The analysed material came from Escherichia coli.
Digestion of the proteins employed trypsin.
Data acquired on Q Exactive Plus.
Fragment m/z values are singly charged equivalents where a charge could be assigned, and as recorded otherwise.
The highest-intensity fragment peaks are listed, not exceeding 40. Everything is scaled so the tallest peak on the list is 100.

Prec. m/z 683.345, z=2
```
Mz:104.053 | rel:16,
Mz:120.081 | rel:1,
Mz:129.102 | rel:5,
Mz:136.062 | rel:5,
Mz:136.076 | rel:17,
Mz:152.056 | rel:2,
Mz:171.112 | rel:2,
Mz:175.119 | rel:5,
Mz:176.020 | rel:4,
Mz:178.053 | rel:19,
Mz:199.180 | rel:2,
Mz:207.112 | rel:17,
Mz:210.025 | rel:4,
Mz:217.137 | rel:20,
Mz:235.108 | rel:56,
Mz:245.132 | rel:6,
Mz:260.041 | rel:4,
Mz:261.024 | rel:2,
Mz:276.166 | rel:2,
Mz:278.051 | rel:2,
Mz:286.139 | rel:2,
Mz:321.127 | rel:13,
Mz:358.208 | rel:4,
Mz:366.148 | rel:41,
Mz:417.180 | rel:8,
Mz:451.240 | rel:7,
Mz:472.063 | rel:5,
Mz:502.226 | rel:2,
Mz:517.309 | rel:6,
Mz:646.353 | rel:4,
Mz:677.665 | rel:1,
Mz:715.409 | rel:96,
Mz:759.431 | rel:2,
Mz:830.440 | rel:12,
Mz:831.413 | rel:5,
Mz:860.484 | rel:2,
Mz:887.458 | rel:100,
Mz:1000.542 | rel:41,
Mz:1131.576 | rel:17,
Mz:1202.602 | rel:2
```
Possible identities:
1. YAMIGDPTGALTR (99%)
Theoretical neutral mass: 1364.6758 Da; Intensity explained: 83%; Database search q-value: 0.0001; Precursor neutral mass: 1364.675 Da; Residues the ladder does not order: Y1-A2, P7-T8, G9-L11
Interpreted peaks: y9 (887.458) | y7 (715.409) | b2 (235.108) | y10 (1000.542) | b3 (366.148) | internal MI-CO (217.137) | Imm-Y (136.076) | a2 (207.112) | y11 (1131.576) | Imm-M (104.053) | y8 (830.440) | internal MIGD (417.180) | internal MI (245.132) | y5 (517.309) | y1 (175.119) | y7²⁺ (358.208) | y2 (276.166) | internal IG (171.112) | internal IGD (286.139)